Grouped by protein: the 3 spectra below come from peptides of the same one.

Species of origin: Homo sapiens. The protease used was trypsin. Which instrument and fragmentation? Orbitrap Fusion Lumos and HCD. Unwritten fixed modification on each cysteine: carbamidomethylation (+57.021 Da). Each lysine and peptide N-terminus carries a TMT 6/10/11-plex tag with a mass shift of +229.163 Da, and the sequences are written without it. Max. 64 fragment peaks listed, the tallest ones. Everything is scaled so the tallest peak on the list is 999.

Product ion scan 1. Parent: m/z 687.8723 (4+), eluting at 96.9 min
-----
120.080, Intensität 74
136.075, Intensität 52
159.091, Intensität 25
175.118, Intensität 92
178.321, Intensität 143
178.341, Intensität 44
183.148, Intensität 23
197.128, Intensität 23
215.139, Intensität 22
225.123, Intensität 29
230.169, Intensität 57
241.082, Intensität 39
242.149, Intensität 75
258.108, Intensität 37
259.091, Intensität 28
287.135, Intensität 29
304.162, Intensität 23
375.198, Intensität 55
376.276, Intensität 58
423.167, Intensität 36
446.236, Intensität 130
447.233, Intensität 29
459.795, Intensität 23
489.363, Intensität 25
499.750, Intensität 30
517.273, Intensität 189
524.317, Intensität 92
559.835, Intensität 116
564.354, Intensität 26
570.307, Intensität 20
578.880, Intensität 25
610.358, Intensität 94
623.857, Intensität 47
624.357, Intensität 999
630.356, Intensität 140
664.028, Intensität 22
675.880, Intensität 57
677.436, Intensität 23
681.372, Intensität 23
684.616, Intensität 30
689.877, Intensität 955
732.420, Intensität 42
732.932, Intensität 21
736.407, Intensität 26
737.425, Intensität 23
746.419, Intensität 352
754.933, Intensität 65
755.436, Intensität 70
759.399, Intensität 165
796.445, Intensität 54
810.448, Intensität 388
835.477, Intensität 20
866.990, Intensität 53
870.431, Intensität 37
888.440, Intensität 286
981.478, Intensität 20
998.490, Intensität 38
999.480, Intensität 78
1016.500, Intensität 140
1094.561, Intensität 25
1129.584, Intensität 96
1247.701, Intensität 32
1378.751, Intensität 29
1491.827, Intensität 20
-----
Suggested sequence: LKSMEAEMIQLQEELAAAER (0.99)
Labelled peaks:
175.118 → y1
230.169 → intact tag
241.082 → internal EE-H2O
242.149 → internal IQ
258.108 → internal QE
259.091 → internal EE
287.135 → y2-NH3
304.162 → y2
375.198 → y3
446.236 → y4
459.795 → b4^2
499.750 → y9-H2O^2
517.273 → y5
524.317 → b5^2
559.835 → b6^2
624.357 → b7^2
630.356 → y6
689.877 → b8^2
746.419 → b9^2
759.399 → y7
810.448 → b10^2
866.990 → b11^2
870.431 → y8-H2O
888.440 → y8
998.490 → y9-H2O
999.480 → y9-NH3
1016.500 → y9
1129.584 → y10
1247.701 → b7
1378.751 → b8
1491.827 → b9

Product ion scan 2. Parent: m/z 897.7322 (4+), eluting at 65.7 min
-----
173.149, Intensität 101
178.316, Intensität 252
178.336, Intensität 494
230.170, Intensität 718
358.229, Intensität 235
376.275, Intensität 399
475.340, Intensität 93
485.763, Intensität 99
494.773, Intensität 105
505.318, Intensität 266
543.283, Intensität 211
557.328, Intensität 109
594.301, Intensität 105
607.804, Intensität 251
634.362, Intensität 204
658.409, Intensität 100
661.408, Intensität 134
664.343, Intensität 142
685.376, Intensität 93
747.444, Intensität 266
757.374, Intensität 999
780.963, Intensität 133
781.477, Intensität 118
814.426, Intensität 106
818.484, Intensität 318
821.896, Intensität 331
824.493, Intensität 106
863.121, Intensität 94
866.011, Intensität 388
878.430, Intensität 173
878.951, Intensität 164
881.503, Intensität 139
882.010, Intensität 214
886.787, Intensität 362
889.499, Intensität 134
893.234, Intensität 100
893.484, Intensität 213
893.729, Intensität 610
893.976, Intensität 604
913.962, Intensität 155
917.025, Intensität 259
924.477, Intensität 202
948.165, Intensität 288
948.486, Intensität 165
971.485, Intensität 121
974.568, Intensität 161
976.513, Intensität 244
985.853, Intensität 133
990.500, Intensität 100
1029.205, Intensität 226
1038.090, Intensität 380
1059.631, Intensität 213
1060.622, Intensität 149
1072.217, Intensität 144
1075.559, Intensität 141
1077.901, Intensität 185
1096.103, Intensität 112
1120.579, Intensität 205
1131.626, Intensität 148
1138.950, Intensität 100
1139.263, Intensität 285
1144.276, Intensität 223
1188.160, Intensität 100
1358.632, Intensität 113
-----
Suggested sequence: QAQQERDELADEIANSSGKGALALEEK (0.99)
Labelled peaks:
230.170 → intact tag
358.229 → b1
376.275 → y1
485.763 → b6^2
505.318 → y2
543.283 → b7^2
557.328 → b3
607.804 → b8^2
634.362 → y3
664.343 → b9^2
685.376 → b4
747.444 → y4
757.374 → b11^2
780.963 → y11^2
814.426 → b5
818.484 → y5
821.896 → b12^2
824.493 → y12^2
878.430 → b13^2
881.503 → y13^2
882.010 → y13^2+i
893.234 → precursor-H2O^4
893.484 → precursor-NH3^4
893.729 → precursor-NH3^4+i
893.976 → precursor-NH3^4+2i
913.962 → b14^2
917.025 → y14^2
1038.090 → y16^2
1059.631 → y8

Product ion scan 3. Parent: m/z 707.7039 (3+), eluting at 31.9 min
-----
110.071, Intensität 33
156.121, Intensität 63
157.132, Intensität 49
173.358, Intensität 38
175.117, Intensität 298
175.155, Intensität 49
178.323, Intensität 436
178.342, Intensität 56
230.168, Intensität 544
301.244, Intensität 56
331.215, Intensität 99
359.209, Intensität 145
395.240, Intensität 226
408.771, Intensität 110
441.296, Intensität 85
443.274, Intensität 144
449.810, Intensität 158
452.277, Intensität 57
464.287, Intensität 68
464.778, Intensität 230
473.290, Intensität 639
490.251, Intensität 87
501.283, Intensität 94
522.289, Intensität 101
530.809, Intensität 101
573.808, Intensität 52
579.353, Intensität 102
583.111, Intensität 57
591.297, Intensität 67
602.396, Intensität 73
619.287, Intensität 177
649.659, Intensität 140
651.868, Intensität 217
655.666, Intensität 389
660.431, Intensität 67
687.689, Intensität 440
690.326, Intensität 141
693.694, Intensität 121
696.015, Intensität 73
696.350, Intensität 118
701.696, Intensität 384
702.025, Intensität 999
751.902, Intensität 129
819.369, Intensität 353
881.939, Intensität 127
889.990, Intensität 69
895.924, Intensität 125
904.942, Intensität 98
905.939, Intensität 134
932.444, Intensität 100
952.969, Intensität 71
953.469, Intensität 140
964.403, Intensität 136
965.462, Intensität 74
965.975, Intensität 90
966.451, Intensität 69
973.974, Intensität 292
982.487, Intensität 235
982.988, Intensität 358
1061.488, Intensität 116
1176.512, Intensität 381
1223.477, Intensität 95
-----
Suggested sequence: EMEAELEDERKQR (0.99)
Labelled peaks:
175.117 → y1
230.168 → intact tag
331.215 → a1
359.209 → b1
408.771 → y4^2
464.287 → y5-H2O^2
464.778 → y5-NH3^2
473.290 → y5^2
490.251 → b2
522.289 → y6-NH3^2
530.809 → y6^2
591.297 → a3
619.287 → b3
651.868 → y8^2
660.431 → y3
690.326 → b4
701.696 → precursor-H2O^3
702.025 → precursor-NH3^3
751.902 → y10^2
819.369 → b5
881.939 → y12^2
932.444 → b6
965.462 → b12-NH3^2
973.974 → b12^2
1061.488 → b7
1176.512 → b8

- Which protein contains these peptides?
  Myosin-9 (MYH9, P35579).